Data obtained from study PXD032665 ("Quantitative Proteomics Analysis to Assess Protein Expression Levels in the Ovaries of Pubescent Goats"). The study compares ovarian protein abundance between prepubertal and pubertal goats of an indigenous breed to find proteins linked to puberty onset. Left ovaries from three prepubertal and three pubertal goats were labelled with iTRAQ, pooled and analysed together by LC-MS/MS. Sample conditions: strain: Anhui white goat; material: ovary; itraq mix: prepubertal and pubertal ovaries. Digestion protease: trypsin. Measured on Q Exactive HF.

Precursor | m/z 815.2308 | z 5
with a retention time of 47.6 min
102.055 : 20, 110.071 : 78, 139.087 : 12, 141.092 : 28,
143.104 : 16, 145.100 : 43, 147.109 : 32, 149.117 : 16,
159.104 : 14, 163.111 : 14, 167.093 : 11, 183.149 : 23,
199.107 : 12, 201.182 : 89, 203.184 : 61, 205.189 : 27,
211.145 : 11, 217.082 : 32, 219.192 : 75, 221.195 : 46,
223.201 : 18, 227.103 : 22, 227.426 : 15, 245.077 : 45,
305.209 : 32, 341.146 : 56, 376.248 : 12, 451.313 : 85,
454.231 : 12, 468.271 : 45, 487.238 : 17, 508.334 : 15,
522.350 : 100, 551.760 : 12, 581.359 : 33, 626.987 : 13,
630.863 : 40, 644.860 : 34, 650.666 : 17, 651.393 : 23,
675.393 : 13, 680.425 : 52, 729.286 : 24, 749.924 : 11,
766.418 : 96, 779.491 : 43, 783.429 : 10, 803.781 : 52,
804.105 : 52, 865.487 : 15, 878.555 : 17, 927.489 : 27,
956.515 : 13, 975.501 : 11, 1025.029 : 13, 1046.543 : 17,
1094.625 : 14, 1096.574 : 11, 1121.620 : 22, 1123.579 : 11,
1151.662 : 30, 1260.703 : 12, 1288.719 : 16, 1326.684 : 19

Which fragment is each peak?
imm(E): 102.055
imm(H): 110.071
cleaved tag: 305.209
y1: 451.313
b1: 468.271
y2: 522.350
b2: 581.359
b9^2: 644.860
y3: 651.393
b3: 680.425
b11^2: 749.924
b4: 779.491
b16^3: 803.781
b5: 878.555
b20^3: 927.489
b23^3: 1046.543
b7: 1094.625
b8: 1151.662
b9: 1288.719

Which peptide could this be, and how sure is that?
[iTRAQ8plex]-YLVVVTDGHPLEGYK[iTRAQ8plex]EPC[Carbamidomethyl]GGLEDAVNEAK[iTRAQ8plex]
Reliability: 99%
Other contenders: -

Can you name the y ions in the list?
y1, y2 and y3.

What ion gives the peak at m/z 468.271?
The annotation at m/z 468.271 is b1, which stands for the first residue (Y), charge 1+.

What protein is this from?
Collagen type VI alpha 2 chain (COL6A2, A0A8C2P5N3), residues 152 to 180; the same sequence is also encoded elsewhere (other genes: 2).